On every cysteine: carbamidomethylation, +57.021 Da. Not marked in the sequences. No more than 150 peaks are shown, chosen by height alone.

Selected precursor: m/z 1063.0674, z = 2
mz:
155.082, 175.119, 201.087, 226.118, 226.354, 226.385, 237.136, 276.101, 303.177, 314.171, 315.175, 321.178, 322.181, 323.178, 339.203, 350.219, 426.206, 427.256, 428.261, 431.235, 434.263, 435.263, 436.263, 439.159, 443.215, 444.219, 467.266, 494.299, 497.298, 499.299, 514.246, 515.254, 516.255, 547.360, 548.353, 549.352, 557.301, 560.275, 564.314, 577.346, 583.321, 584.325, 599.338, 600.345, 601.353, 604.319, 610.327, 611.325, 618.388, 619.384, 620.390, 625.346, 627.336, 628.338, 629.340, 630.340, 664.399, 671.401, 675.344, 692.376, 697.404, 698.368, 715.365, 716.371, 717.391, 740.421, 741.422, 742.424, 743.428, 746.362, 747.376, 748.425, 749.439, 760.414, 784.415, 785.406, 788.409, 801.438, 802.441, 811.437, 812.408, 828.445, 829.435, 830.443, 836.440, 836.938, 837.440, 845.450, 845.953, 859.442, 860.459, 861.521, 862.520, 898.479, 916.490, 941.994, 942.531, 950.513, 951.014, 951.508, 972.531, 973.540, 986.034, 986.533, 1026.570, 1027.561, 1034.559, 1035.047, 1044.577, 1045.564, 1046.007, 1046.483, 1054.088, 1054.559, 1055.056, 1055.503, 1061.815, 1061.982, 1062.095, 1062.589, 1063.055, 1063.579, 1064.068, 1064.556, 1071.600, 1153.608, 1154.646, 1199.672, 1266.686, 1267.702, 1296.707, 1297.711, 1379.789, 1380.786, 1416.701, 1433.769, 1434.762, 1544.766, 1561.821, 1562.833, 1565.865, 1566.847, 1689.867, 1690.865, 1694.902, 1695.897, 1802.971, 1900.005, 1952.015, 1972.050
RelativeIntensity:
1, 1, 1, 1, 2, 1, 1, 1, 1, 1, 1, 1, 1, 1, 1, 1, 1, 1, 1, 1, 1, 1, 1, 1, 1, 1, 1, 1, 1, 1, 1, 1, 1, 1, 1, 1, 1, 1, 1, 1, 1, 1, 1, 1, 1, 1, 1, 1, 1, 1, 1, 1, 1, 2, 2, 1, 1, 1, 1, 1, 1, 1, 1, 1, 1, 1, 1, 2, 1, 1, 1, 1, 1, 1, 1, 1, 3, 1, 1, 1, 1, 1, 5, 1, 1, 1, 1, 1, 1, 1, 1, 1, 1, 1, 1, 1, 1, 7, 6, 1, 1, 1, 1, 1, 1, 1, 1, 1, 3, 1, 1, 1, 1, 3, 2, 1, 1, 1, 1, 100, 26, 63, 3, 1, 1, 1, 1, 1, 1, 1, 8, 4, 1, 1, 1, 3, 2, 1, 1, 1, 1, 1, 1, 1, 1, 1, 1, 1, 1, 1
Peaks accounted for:
y1 +R	175.119
y2 +Q	303.177
y3 +Q	431.235
y4 +E	560.275
y5 +W	746.362
y6 +L	859.442
y7 +L	972.531
y8 +V	1071.600
y9 +Q	1199.672
y10 +P	1296.707
y11 +H	1433.769
y11^2	717.391
y12 +Q	1561.821
y13 +Q	1689.867
y13^2	845.450
y14 +L	1802.971
y15 +P	1900.005
y15^2	950.513
y16^2 +A	986.034
y17^2 +P	1034.559
b2 +GP	155.082
b3 +A	226.118
b4 +P	323.178
b6 +LQ	564.314
b7 +Q	692.376
b8 +H	829.435
b10 +PQ	1054.559
b11 +V	1153.608
b12 +L	1266.686
b13 +L	1379.789
b14 +W	1565.865
b15 +E	1694.902
y12-NH3	1544.766
y13-H2O^2	836.440
y13-NH3^2	836.938
y15-NH3^2	941.994
b7-NH3	675.344
b8-H2O	811.437
b8-NH3	812.408
b12-NH3^2	625.346
a8	801.438
PLQ internal	339.203
PLQQH internal	604.319
a8 13C	802.441
b8 13C	830.443
y13-NH3^2 13C	837.440
y13^2 13C	845.953
y15^2 13C	951.014
y15^2 13C2	951.508
y7 13C	973.540
y16^2 13C	986.533
y10 13C	1297.711
b13 13C	1380.786
y11 13C	1434.762
y12 13C	1562.833
y13 13C	1690.865
b15 13C	1695.897
Peptide: GPAPLQQHPQVLLWEQQR [0.99]
Elemental formula: C96H149N29O26
Calculated mass: 2124.1229 Da
Share of listed intensity explained: 21%
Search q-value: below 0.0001
Protein match: Histone deacetylase 7 (HDAC7, Q8WUI4)
Residues: 438-455

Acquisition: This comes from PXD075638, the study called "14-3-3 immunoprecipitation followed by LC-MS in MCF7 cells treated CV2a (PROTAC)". The sample was taken from Homo sapiens. Conditions of this sample: strain: MCF7; material: cells; extract: pan-14-3-3 immunoprecipitation. The digesting enzyme was trypsin. Spectra were recorded on Orbitrap Exploris 480 using HCD fragmentation.